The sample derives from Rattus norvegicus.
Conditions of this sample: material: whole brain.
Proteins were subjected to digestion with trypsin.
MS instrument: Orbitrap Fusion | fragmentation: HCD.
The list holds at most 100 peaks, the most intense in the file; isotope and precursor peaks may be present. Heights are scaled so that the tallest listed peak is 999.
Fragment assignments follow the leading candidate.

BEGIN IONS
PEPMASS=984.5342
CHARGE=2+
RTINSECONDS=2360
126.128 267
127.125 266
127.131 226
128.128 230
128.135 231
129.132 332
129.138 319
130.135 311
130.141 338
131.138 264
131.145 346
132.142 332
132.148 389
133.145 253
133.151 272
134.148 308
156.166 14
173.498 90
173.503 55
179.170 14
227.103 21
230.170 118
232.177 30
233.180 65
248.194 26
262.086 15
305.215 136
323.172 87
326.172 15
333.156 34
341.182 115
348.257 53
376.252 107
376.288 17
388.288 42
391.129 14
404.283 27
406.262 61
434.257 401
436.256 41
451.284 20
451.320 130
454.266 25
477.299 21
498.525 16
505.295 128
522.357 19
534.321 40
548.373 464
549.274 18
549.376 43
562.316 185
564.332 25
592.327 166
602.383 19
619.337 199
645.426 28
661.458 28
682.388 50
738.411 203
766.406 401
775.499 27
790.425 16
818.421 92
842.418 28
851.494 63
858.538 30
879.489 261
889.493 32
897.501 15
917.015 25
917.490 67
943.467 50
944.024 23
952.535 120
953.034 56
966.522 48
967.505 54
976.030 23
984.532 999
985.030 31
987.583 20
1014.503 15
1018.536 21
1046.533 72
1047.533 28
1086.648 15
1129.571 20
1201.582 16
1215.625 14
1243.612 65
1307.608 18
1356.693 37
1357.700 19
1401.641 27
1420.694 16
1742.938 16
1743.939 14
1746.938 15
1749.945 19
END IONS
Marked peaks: 451.320 y1 | 548.373 y2 | 661.458 y3 | 775.499 y4 | 376.252 b1 | 505.295 b2 | 592.327 b3 | 818.421 b5 | 917.490 b6 | 1046.533 b7 | 1307.608 b9 | 1420.694 b10 | 858.538 y5-CH4SO | 987.583 y6-CH4SO | 1086.648 y7-CH4SO | 1129.571 b8-CH4SO | 1243.612 b9-CH4SO | 1356.693 b10-CH4SO | 348.257 a1 | 477.299 a2 | 564.332 a3 | 790.425 a5 | 889.493 a6 | 1018.536 a7 | 952.535 parent-CH4SO^2 | 984.532 parent^2 | 326.172 internal PEV | 391.129 internal EM(ox)N | 305.215 intact tag | 126.128 reporter ion | 127.125 reporter ion | 127.131 reporter ion | 128.128 reporter ion | 128.135 reporter ion | 129.132 reporter ion | 129.138 reporter ion | 130.135 reporter ion | 130.141 reporter ion | 131.138 reporter ion | 131.145 reporter ion | 132.142 reporter ion | 132.148 reporter ion | 133.145 reporter ion | 133.151 reporter ion | 134.148 reporter ion | 549.376 y2 iso1 | 953.034 parent-CH4SO^2 iso1 | 985.030 parent^2 iso1 | 1047.533 b7 iso1 | 1357.700 b10-CH4SO iso1
Candidate peptides:
#1 (tmtpro)-AESPEVEM(ox)NLPK(tmtpro) [very high, 99%]
Matched intensity: 71%
Bond coverage: 10 of 11
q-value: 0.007
Protein match: AHNAK nucleoprotein (Ahnak, A0ABK0LFP9)
Taxon: Rattus norvegicus
Precursor neutral mass: 1967.054 Da
Order not fixed by the main ion series: P4-E5